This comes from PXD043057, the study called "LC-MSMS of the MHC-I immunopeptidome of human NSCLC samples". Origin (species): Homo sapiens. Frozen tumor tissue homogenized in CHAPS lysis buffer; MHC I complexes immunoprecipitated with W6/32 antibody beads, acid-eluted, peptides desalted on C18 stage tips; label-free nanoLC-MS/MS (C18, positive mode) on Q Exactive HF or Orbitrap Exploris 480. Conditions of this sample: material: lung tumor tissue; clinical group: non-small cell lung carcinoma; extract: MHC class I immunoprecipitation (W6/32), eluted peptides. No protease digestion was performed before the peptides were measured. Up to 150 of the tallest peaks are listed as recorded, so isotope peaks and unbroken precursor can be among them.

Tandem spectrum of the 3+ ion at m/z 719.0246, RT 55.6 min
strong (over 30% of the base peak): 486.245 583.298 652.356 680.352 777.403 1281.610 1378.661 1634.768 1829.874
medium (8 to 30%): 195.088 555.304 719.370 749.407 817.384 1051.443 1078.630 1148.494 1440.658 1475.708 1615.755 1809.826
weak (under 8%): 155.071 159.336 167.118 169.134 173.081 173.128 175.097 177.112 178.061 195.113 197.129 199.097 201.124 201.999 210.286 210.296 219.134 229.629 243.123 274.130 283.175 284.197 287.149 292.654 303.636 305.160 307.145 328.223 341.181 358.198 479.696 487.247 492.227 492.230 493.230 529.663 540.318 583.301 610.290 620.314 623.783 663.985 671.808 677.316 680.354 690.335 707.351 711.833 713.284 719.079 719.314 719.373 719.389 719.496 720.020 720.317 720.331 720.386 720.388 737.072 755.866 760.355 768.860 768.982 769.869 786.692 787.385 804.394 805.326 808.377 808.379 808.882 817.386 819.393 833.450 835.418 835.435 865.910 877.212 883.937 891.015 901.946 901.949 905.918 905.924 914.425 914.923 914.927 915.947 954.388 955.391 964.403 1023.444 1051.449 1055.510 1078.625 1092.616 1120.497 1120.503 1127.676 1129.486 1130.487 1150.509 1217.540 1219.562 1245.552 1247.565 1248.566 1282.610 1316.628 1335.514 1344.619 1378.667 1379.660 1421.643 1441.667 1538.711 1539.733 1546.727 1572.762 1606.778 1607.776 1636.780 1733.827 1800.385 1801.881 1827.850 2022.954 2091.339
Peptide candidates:
1. GHPPPPPPPPEYGPHADSPVL	near certain, 98%
Molecular formula: C101H143N25O28; Share of listed intensity explained: 54%; Backbone bonds with an ion: 10 of 20; Source protein: Heterogeneous nuclear ribonucleoprotein L (HNRNPL, P14866); Residues: 364-384; Species: Homo sapiens
Annotated peaks: y3+ +PVL (328.223), y8+ (835.435), y10+ +YG (1055.510), y12+ +PE (1281.610), y13+ +P (1378.661), y14+ +P (1475.708), y15+ +P (1572.762), y16++ +P (835.418), y17++ +P (883.937), b2+ +GH (195.088), b5+ +PPP (486.245), b6+ +P (583.298), b7+ +P (680.352), b8+ +P (777.403), b18+ (1827.850), b18++ (914.425), y6-H2O+ (583.301), b3-H2O+ (274.130), b16-H2O+ (1607.776), b16-H2O++ (804.394), b18-H2O+ (1809.826), a6+ (555.304), a7+ (652.356), a8+ (749.407), internal-PP-CO (167.118), internal-PV-CO (169.134), internal-PP (195.113), internal-PV (197.129), b5+ M+1 (487.247), b18++ M+1 (914.923), b18++ M+1 (914.927), y12+ M+1 (1282.610), y13+ M+1 (1379.660)